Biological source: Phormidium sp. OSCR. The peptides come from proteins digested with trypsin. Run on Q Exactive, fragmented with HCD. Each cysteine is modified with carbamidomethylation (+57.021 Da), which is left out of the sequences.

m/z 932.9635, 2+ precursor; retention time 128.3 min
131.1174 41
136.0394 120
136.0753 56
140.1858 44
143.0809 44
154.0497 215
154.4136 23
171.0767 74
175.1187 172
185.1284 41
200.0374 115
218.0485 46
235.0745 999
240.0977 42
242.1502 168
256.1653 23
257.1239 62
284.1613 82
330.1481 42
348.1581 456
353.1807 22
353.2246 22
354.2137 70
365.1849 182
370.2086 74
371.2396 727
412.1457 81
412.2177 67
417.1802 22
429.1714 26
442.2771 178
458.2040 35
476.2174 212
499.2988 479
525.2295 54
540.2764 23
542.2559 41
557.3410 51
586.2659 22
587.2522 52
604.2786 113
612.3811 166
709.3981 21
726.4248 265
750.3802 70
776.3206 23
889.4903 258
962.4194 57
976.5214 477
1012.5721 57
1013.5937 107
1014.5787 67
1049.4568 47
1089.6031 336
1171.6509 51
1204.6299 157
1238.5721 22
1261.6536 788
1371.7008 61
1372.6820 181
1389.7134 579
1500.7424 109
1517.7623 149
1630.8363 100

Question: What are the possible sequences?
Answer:
1. SM[Oxidation]LQQGDLSYNLGAPVR (confidence 0.99)

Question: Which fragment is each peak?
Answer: Imm-Y 136.0753 | b2-64 171.0767 | y1 175.1187 | b2 235.0745 | internal-LQ 242.1502 | internal-QQ 257.1239 | b3-64 284.1613 | b3-18 330.1481 | b3 348.1581 | y3-17 354.2137 | internal-LQQ 370.2086 | y3 371.2396 | b4-64 412.2177 | internal-QQGD 429.1714 | y4 442.2771 | b4-18 458.2040 | b4 476.2174 | y5 499.2988 | b5-64 540.2764 | b5-18 586.2659 | b5-17 587.2522 | b5 604.2786 | y6 612.3811 | y7-17 709.3981 | y7 726.4248 | y14-18^2+ 750.3802 | b7 776.3206 | y8 889.4903 | y9 976.5214 | y10 1089.6031 | y11 1204.6299 | y12 1261.6536 | y13-18 1371.7008 | y13-17 1372.6820 | y13 1389.7134 | y14-17 1500.7424 | y14 1517.7623